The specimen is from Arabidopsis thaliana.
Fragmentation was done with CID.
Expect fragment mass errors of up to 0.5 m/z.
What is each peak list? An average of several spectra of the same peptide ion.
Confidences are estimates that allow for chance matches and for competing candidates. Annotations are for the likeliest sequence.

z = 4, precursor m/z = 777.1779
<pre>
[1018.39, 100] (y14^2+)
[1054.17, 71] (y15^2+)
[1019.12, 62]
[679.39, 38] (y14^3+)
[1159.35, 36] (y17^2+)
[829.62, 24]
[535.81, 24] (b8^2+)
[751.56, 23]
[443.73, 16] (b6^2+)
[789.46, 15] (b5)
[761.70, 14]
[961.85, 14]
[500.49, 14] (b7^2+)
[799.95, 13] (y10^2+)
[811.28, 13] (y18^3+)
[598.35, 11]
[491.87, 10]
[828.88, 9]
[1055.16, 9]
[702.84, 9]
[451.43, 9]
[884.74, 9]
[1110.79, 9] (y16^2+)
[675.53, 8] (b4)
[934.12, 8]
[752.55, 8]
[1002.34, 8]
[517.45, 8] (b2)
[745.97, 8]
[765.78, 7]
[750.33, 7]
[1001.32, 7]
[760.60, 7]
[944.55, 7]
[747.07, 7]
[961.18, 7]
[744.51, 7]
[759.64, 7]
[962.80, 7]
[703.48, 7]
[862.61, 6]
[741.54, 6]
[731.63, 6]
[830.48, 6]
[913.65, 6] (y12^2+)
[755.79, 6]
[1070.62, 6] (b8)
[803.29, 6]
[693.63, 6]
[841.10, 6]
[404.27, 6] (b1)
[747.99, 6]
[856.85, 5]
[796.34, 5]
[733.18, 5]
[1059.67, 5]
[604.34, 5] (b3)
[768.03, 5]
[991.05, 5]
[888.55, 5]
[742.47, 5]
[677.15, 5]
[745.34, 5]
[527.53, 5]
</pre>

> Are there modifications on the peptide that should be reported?
Yes. What should be reported: an iTRAQ 8-plex tag on the N-terminus, carbamidomethylation on C14 and an iTRAQ 8-plex tag on K19.

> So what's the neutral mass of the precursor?
The neutral mass is 3104.682 Da, from (m/z − 1.00728) × 4.

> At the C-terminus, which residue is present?
Arginine, R.

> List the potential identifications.
(itraq8)-VLSANPLAPLNIEC(cam)LMDEK(itraq8)DVR [near certain, 99%]

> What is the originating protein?
Heat shock 70 kDa protein 14 (HSP70-14, Q9S7C0), residues 274 to 295.